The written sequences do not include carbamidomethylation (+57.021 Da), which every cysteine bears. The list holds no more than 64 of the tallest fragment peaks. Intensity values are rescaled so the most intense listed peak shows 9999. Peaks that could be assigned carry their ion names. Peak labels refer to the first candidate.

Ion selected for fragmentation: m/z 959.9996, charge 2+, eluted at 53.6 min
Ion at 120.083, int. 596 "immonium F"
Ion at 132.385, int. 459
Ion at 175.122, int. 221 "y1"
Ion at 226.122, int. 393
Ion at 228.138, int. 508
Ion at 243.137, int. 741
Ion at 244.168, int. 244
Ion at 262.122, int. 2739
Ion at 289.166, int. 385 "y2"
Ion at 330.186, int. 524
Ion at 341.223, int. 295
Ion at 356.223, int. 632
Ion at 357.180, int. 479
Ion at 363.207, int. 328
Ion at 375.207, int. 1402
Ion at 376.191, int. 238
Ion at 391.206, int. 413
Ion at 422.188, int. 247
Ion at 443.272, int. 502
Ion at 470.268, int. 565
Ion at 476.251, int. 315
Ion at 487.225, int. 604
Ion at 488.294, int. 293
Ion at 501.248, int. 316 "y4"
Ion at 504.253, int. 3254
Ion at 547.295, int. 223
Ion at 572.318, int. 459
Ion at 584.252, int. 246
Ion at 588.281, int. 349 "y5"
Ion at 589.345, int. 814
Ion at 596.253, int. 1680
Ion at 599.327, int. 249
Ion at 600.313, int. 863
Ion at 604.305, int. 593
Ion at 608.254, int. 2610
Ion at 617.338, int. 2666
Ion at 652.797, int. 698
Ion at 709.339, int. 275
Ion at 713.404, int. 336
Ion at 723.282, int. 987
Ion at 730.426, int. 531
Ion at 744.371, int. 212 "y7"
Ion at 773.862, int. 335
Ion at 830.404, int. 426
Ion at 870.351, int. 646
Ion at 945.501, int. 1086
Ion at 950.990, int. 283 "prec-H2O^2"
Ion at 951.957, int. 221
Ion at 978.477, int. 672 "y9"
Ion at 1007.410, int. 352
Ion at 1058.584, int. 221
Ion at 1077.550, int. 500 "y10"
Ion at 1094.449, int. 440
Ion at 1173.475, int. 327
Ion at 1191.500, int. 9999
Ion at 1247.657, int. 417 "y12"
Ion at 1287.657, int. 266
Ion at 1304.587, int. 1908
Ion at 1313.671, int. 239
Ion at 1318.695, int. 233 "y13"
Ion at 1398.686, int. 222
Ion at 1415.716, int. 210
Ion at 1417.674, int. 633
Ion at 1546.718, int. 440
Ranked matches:
  QTLEEAGLVFSGVSPDNR (probable, 90%)
PTMs: none; Chemical formula: C82H131N23O30; Calculated mass: 1917.9432 Da; Intensity explained: 8%; Measured neutral mass: 1917.985 Da

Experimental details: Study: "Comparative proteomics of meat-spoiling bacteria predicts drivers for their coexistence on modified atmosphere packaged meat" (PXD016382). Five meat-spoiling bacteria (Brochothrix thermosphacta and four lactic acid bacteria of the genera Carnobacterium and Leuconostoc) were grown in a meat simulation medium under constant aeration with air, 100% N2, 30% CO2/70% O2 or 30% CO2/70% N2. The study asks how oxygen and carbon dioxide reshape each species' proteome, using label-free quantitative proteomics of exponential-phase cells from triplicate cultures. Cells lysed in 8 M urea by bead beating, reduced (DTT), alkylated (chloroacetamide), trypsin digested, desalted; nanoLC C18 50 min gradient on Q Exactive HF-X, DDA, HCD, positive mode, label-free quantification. Sample conditions: material: bacterial cells; medium: meat simulation medium; time: exponential growth phase. The protease here was trypsin. Acquisition: HCD on Q Exactive HF-X.